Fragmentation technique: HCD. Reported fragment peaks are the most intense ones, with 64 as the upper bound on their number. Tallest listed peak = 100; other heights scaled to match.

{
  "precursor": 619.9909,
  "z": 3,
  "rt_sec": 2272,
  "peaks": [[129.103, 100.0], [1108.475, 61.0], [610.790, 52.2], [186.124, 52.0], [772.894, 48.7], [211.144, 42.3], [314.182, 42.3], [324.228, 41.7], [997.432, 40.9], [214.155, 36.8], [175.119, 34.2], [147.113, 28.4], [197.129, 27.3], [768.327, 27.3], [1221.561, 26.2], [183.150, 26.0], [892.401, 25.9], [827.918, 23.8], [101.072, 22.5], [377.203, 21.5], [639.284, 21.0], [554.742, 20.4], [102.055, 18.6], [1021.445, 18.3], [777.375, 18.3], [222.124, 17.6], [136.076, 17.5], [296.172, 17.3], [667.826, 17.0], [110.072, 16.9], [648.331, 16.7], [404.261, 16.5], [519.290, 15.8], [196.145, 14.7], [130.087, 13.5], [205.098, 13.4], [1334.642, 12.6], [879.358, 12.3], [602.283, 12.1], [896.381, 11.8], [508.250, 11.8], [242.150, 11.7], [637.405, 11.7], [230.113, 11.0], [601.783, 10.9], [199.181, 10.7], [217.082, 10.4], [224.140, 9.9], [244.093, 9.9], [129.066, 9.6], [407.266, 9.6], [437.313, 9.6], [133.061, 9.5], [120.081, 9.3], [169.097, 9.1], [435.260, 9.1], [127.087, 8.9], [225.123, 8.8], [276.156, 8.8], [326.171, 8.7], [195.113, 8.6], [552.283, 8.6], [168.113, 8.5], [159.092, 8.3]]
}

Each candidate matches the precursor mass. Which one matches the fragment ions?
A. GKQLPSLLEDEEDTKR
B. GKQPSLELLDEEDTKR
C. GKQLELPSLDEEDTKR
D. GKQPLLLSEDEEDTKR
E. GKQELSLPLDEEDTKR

D.

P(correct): 99%
Annotation: imm(Q) (101.072), imm(E) (102.055), b2-H2O (168.113), b2-NH3 (169.097), y1 (175.119), b2 (186.124), b3-H2O (296.172), b3 (314.182), internal PLL (324.228), y3 (404.261), internal PLLL (437.313), y4 (519.290), y9 2+ (554.742), y10-H2O 2+ (602.283), b6 (637.405), y5 (648.331), y11 2+ (667.826), y13 2+ (772.894), y6 (777.375), y14-H2O 2+ (827.918), y7 (892.401), y8 (1021.445), y9 (1108.475), y10 (1221.561), y11 (1334.642)